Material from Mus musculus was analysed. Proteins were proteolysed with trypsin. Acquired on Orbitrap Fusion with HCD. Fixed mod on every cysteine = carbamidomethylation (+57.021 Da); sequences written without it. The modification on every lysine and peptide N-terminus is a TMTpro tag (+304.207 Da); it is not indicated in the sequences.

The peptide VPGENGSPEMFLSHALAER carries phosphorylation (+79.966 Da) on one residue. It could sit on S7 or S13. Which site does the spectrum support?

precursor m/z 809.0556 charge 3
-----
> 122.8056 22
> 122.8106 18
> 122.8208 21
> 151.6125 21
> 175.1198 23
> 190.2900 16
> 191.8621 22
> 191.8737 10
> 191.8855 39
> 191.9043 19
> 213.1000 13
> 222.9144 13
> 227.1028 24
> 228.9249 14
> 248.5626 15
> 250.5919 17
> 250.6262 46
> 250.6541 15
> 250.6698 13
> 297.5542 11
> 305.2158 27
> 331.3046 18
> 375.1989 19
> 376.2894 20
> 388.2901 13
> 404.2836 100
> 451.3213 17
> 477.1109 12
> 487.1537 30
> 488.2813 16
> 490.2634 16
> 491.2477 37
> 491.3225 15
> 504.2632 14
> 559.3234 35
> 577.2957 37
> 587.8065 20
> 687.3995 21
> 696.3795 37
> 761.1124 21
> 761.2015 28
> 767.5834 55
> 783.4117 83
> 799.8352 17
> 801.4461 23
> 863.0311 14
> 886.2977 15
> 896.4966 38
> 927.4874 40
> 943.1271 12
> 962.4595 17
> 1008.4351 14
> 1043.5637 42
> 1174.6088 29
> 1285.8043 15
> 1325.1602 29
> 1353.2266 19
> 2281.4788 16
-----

Agreement with y7 at 783.4117, y8 at 896.4966 and y9 at 1043.5637 is found for S7 but not for S13. Position of the modification: S7. Written out: VPGENGS(+79.97)PEMFLSHALAER.

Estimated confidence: 99%
Identified fragments:
ion	m/z
b1	404.2836
y7	783.4117
y9	1043.5637
b7-H3PO4	927.4874
y8	896.4966
y6	696.3795
y5	559.3234
y10	1174.6088
tag ion	305.2158
int PE	227.1028
y1	175.1198
b5	801.4461
b4	687.3995
y10²⁺	587.8065
a1	376.2894
y3	375.1989
y18-H3PO4²⁺	962.4595
y4	488.2813
b7-NH3	1008.4351